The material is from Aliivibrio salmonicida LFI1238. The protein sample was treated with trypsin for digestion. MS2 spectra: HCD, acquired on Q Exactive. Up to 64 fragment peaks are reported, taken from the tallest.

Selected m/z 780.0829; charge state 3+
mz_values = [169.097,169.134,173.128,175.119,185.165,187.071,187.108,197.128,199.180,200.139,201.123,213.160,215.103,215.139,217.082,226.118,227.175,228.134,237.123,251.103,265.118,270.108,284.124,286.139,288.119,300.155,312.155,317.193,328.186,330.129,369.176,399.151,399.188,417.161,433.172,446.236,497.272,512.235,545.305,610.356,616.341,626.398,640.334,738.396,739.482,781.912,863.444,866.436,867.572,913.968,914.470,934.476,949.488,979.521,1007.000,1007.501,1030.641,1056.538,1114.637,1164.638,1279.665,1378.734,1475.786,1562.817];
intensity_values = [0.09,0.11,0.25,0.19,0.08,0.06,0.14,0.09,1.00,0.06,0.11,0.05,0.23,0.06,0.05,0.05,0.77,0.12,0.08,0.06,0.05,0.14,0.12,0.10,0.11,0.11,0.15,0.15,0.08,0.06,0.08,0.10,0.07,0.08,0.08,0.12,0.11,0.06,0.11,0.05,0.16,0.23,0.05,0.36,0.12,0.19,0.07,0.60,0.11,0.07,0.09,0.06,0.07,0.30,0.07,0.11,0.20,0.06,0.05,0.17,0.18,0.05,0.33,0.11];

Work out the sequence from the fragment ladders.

Precursor neutral mass is 2337.227 Da (m/z 780.0829, charge state 3+).

y series, read from the C-terminus, beginning at water plus a proton (19.018):
y1 175.119: +156.101 = R
y3 317.193: +142.074 = tentatively A + A
y4 446.236: +129.043 = E
y5 545.305: +99.069 = V
y6 616.341: +71.036 = A
y8 866.436: +250.095 = a gap consistent with S + Y
y9 979.521: +113.085 = L/I
y10 1164.638: +185.117 = K(+57.02)
y11 1279.665: +115.027 = D
y12 1378.734: +99.069 = V
y13 1475.786: +97.052 = P
y14 1562.817: +87.031 = S
From the last y ion to the intact peptide (MH+): 775.42 = unidentified residues

b ions, from the N-terminus, starting at a proton (1.007):
b2 227.175: +226.168 = tentatively L/I + L/I
b ion 863.444: +636.269 = unidentified residues

Across the two ladders, b 227.175 to the complement of y 1562.817: 549.25 = unidentified residues

Sequence with mass gaps: {226.168}{549.25}SPVDK(+57.02)L{250.095}AVE{142.074}R. L = Leu or Ile.

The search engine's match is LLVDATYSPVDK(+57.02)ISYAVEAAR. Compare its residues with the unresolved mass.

- LL: calculated 226.168, observed 226.168
- VDATY: calculated 549.243, observed 549.25
- SY: calculated 250.095, observed 250.095
- AA: calculated 142.074, observed 142.074
Total: 2337.222 Da calculated, 2337.227 Da from the precursor.

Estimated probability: 90%
Peak identities:
169.134 → int PV-CO
173.128 → int IS-CO
175.119 → y1
185.165 → int LV-CO
187.071 → int DA
187.108 → int VD-CO
197.128 → int PV
199.180 → a2
201.123 → int IS
213.160 → int LV
215.103 → int VD
227.175 → b2
237.123 → int TY-CO
251.103 → int YS
265.118 → int TY
270.108 → int DAT-H2O
286.139 → int VDA
288.119 → int DAT
300.155 → int AVE
312.155 → int PVD
317.193 → y3
328.186 → int LVD
399.188 → int SPVD
446.236 → y4
497.272 → int PVDK(+57.02)
545.305 → y5
610.356 → int PVDK(+57.02)I
616.341 → y6
640.334 → y11++
738.396 → y13++
781.912 → y14++
863.444 → b8
866.436 → y8
913.968 → y16++
914.470 → y16++ iso1
949.488 → y17++
979.521 → y9
1007.000 → y18++
1007.501 → y18++ iso1
1056.538 → y19++
1164.638 → y10
1279.665 → y11
1378.734 → y12
1475.786 → y13
1562.817 → y14